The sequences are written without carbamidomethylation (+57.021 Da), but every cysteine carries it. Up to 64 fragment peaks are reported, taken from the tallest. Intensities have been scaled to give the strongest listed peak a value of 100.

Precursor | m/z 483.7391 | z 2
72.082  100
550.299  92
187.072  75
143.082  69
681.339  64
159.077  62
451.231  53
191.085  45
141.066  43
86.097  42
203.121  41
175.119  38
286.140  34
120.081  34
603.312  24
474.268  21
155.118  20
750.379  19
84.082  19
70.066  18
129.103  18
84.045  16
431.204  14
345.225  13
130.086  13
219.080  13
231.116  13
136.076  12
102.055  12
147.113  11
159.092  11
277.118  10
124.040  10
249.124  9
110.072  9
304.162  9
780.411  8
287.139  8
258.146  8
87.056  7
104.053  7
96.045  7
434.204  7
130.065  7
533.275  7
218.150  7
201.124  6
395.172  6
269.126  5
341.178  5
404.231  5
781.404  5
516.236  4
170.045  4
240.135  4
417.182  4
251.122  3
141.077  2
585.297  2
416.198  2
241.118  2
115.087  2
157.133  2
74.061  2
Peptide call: GEVMVFER
Match confidence: secure, 99%
Modifications: none
Chemical formula: C42H67N11O13S
Cleavages seen: 6 of 7
Observed mass: 965.464 Da
Peak labels: 72.082: immonium V | 84.045: immonium E-H2O | 102.055: immonium E | 104.053: immonium M | 120.081: immonium F | 159.077: a(2) | 175.119: y(1) | 187.072: b(2) | 203.121: int. VM-CO | 231.116: int. VM | 249.124: int. FE-CO | 258.146: a(3) | 277.118: int. FE | 286.140: b(3) | 287.139: y(2)-NH3 | 304.162: y(2) | 417.182: b(4) | 434.204: y(3)-NH3 | 451.231: y(3) | 533.275: y(4)-NH3 | 550.299: y(4) | 681.339: y(5) | 780.411: y(6)

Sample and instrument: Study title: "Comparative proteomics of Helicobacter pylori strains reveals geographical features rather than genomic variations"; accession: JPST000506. Experimental condition: organism: Helicobacter pylori. The digest was prepared with trypsin.